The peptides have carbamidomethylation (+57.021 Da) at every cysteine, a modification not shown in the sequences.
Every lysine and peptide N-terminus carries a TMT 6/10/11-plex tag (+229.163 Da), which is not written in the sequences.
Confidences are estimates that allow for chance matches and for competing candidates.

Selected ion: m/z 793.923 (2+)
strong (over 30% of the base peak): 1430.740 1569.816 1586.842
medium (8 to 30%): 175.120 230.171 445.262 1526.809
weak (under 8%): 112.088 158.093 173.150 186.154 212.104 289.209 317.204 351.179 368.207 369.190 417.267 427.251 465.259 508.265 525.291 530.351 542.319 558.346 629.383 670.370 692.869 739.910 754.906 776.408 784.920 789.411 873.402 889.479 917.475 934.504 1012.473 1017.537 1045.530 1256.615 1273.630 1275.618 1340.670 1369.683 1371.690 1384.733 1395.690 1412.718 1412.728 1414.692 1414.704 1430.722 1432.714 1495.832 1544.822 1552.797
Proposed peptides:
1. SQIACQQPNRR, very high
Theoretical neutral mass: 1585.8310 Da | Explained intensity: 55% | Observed mass: 1585.831 Da
Marked peaks:
mz,ion
112.088,imm R-NH3
158.093,y1-NH3
175.120,y1
230.171,tag ion
289.209,a1
317.204,b1
368.207,PNR internal
417.267,a2
427.251,b2-H2O
445.262,b2
525.291,y4-NH3
530.351,a3
542.319,y4
558.346,b3
629.383,b4
670.370,y5
784.920,precursor-H2O^2+
789.411,b5
889.479,a6
917.475,b6
1012.473,y8-NH3
1017.537,a7
1045.530,b7
1256.615,b9
1384.733,a10
1395.690,b10-NH3
1412.728,b10
1586.842,precursor

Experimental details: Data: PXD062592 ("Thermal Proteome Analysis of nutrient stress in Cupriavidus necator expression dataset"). The material is from Cupriavidus necator H16. Conditions of this sample: strain: H16; material: cells. The digestion used trypsin. Instrument: Q Exactive. These are deconvoluted peaks, so an ion of higher charge, the precursor included, can appear at its 1+ m/z.